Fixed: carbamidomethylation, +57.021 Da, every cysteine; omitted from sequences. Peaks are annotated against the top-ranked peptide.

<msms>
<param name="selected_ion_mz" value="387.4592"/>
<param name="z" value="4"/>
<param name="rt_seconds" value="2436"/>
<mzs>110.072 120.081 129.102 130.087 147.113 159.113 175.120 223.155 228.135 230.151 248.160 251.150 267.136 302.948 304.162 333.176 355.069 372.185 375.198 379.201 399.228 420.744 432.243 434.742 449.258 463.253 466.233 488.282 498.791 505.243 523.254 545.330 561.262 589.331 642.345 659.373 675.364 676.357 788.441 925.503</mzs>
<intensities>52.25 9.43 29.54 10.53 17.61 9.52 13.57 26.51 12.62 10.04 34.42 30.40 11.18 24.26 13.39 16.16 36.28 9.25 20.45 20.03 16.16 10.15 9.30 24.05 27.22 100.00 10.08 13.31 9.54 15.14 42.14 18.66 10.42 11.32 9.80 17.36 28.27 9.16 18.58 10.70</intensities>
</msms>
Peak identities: 147.113 [y1 +K]; 248.160 [y2 +T]; 379.201 [y3 +M]; 466.233 [y4 +S]; 523.254 [y5 +G]; 251.150 [b2 +HL]; 399.228 [b7++]; 434.742 [b8++ +A]; 925.503 [b9 +G]; 463.253 [b9++]; 129.102 [y1-H2O]; 130.087 [y1-NH3]; 230.151 [y2-H2O]; 505.243 [y5-H2O]; 223.155 [a2]; 228.135 [int(AGV)]; 110.072 [immonium H]
Peptide matches:
1. HLYLRGGAGVGSMTK | 0.99
Elemental formula: C67H111N21O19S | Calculated monoisotopic mass: 1545.8086 Da | Share of listed intensity explained: 56% | Bonds covered: 9 of 14 | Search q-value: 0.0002 | Protein: Small ribosomal subunit protein eS19 (RPS19, P39019) | Protein positions: 63-77 | Protein's organism: Homo sapiens | Order not fixed by the main ion series: H1-L2, Y3-G7

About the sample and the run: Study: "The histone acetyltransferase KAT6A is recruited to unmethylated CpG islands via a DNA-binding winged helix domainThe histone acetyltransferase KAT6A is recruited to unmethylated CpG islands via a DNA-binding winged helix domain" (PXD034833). This one is from Homo sapiens. The sample: strain: HEK293; material: cells; extract: FLAG immunoprecipitation. The proteins were cleaved with trypsin. The instrument was Q Exactive HF, and the fragmentation method was HCD.